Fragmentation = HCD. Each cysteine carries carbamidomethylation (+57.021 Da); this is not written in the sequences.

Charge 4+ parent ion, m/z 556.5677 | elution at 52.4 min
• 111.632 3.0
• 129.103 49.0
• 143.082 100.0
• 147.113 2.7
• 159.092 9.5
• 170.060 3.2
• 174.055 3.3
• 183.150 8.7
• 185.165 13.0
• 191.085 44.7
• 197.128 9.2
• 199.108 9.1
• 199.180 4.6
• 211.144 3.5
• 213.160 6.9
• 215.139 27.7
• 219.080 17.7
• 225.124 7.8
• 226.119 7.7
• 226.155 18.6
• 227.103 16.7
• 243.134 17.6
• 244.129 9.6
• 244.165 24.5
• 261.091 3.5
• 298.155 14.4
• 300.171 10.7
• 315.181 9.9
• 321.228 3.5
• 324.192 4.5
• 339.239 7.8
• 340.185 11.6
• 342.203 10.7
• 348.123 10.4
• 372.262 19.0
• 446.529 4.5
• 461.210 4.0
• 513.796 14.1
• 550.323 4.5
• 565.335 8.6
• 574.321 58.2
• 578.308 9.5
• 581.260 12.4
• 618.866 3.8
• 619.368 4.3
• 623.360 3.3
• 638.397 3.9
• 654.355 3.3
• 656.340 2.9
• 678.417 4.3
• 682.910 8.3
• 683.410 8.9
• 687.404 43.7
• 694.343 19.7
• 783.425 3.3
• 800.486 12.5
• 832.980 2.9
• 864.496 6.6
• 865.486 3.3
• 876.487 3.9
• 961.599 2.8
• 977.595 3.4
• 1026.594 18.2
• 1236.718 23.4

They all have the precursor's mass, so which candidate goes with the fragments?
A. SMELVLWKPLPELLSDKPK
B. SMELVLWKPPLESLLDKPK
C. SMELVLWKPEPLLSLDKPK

Select A (SMELVLWKPLPELLSDKPK). Matching b and y ions: 14 for A, 10 for B and 11 for C.

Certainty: 99%
Explained peaks:
129.103: y(1)-H2O
147.113: y(1)
159.092: imm(W)
191.085: a(2)
219.080: b(2)
226.155: y(2)-H2O
244.165: y(2)
324.192: int. ELV-H2O
339.239: int. KPL
340.185: int. LPE
342.203: int. ELV
348.123: b(3)
372.262: y(3)
461.210: b(4)
513.796: y(9) 2+
550.323: int. PLPEL
574.321: y(5)
618.866: y(11) 2+
619.368: y(11) 2+ iso1
682.910: y(12) 2+
683.410: y(12) 2+ iso1
687.404: y(6)
800.486: y(7)
1026.594: y(9)
1236.718: y(11)